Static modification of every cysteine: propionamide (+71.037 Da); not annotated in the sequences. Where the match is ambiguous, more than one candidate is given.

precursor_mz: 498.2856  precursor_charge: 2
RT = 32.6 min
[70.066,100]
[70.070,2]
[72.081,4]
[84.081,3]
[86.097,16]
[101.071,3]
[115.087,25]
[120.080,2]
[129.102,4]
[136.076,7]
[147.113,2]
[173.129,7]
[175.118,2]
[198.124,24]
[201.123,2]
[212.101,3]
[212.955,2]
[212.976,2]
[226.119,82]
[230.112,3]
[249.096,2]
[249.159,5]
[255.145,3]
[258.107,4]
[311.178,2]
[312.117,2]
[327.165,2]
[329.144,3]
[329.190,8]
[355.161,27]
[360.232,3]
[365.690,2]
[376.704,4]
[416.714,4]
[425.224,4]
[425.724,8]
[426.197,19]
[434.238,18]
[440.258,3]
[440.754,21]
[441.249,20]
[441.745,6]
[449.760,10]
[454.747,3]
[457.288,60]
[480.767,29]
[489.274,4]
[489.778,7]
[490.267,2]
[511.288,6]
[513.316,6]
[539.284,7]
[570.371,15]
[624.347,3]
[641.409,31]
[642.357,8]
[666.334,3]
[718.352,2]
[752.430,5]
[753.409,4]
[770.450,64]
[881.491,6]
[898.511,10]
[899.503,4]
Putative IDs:
1. PQEALPGRK (prob. 99%)
Modifications: none
Formula: C43H74N14O13
Theoretical neutral mass: 994.5560 Da
Mass error: +0.7 ppm
Share of listed intensity explained: 73%
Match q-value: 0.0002
Organism: Bos taurus
Neutral mass: 994.557 Da
Cleavage: one end was not made by the enzyme
Residues the ladder does not order: G7-R8
Fragment ions:
[70.066,100] immonium P
[70.070,2] ?
[72.081,4] ?
[84.081,3] immonium K-NH3
[86.097,16] immonium L/I
[101.071,3] immonium Q
[115.087,25] ?
[120.080,2] ?
[129.102,4] y(1)-H2O
[136.076,7] ?
[147.113,2] y(1)
[173.129,7] ?
[175.118,2] ?
[198.124,24] a(2)
[201.123,2] ?
[212.101,3] ?
[212.955,2] ?
[212.976,2] ?
[226.119,82] b(2)
[230.112,3] int. QE-CO
[249.096,2] ?
[249.159,5] ?
[255.145,3] ?
[258.107,4] int. QE
[311.178,2] ?
[312.117,2] ?
[327.165,2] a(3)
[329.144,3] int. QEA
[329.190,8] ?
[355.161,27] b(3)
[360.232,3] y(3)
[365.690,2] ?
[376.704,4] ?
[416.714,4] b(8)-NH3++
[425.224,4] ?
[425.724,8] ?
[426.197,19] b(4)
[434.238,18] ?
[440.258,3] y(4)-NH3
[440.754,21] y(8)-H2O++
[441.249,20] y(8)-NH3++
[441.745,6] ?
[449.760,10] y(8)++
[454.747,3] ?
[457.288,60] y(4)
[480.767,29] ?
[489.274,4] ?
[489.778,7] ?
[490.267,2] ?
[511.288,6] a(5)
[513.316,6] ?
[539.284,7] b(5)
[570.371,15] y(5)
[624.347,3] ?
[641.409,31] y(6)
[642.357,8] ?
[666.334,3] ?
[718.352,2] ?
[752.430,5] ?
[753.409,4] ?
[770.450,64] y(7)
[881.491,6] y(8)-NH3
[898.511,10] y(8)
[899.503,4] ?

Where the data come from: The specimen is from Bos taurus. Sample details: strain: German Holstein; material: kidney cortex and medulla; medium: total mixed ration, 15% crude protein. Protease used: trypsin. The mass spectrometer used for acquisition was Q Exactive HF.